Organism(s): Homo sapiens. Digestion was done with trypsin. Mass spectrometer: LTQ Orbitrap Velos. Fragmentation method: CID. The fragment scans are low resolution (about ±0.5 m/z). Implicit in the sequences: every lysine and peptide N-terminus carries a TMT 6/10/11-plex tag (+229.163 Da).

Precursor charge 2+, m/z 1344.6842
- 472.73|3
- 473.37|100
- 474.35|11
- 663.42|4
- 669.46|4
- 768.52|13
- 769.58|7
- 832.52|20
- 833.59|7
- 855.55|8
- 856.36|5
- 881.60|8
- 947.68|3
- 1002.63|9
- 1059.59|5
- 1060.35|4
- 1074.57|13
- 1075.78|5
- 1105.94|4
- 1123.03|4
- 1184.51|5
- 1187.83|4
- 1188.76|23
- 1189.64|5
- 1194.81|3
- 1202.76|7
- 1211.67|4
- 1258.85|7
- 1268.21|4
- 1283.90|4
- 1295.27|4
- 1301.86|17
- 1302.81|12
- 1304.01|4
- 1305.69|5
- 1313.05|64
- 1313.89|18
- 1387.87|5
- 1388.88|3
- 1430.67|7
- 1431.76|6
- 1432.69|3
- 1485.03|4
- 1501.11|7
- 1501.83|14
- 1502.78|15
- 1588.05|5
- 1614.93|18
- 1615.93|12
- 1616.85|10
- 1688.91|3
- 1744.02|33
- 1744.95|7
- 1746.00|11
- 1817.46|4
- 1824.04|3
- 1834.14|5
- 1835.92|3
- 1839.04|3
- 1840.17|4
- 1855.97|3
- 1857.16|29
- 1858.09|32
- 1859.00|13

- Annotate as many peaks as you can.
  y2 (473.37); b13 (1744.02); b14 isotope (1858.09); b14 (1857.16); b8 (1188.76); y5 (832.52); b12 (1614.93); b9 (1301.86); b11 isotope (1502.78); b11 (1501.83); y7 (1074.57); b12 isotope (1615.93); b9 isotope (1302.81); y2 isotope (474.35); b6 (1002.63); b5 (855.55); b13 isotope (1744.95); y5 isotope (833.59); y9 (1258.85); y11 (1501.11); b10 (1430.67); b10 isotope (1431.76); y10 (1387.87); b8 isotope (1189.64); b5 isotope (856.36); y14 (1834.14); b7 (1059.59); b9-H2O (1283.90); y8 (1187.83); b14-H2O isotope (1840.17); b3 (669.46); b14-H2O (1839.04); y10 isotope (1388.88)

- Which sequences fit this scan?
  EYFGEFGEIEAIELPM[Oxidation]DPK
Posterior probability: 0.99
Not ruled out: -

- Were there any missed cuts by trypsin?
  None present.